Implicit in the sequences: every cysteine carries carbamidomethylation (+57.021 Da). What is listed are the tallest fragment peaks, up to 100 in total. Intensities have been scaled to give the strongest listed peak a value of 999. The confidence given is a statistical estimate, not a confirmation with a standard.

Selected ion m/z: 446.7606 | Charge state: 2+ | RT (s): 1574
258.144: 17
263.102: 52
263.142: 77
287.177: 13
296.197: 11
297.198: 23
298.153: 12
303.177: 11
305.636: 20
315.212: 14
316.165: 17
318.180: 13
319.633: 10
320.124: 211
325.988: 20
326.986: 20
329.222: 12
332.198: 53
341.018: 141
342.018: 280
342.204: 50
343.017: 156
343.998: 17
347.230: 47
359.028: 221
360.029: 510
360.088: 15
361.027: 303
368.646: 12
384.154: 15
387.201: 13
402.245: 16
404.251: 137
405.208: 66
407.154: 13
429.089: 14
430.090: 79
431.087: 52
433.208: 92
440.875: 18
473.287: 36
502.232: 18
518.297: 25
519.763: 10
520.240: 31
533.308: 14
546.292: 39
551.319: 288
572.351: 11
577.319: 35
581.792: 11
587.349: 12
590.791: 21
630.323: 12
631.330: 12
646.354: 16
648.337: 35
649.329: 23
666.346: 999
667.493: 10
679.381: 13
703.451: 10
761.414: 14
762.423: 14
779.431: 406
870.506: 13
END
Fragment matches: y3 = 347.230, y4 = 404.251, y5 = 551.319, y6 = 666.346, y7 = 779.431, b3 = 342.204, b5 = 546.292, y3-H2O = 329.222, y5-H2O = 533.308, y6-H2O = 648.337, y7-H2O = 761.414, a5 = 518.297, int. GIS = 258.144, int. DF = 263.102, int. FGI = 318.180, int. DFG = 320.124, int. LDFG = 433.208
Interpretation: LLDFGISK
Probability correct: 0.99
Other candidates: n/a
Mods: none
Calculated monoisotopic mass: 891.5066 Da
Error: +0.1 ppm
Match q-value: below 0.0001
Measured neutral mass: 891.507 Da
Stretches of unproven order: I6-K8

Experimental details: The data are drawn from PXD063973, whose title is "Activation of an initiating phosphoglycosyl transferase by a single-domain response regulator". Organism(s): Myxococcus xanthus DK 1622. Conditions of this sample: strain: DK1622 background; material: cells. Peptides were produced with trypsin as the protease. The spectra come from Orbitrap Exploris 480, and fragmentation was by HCD.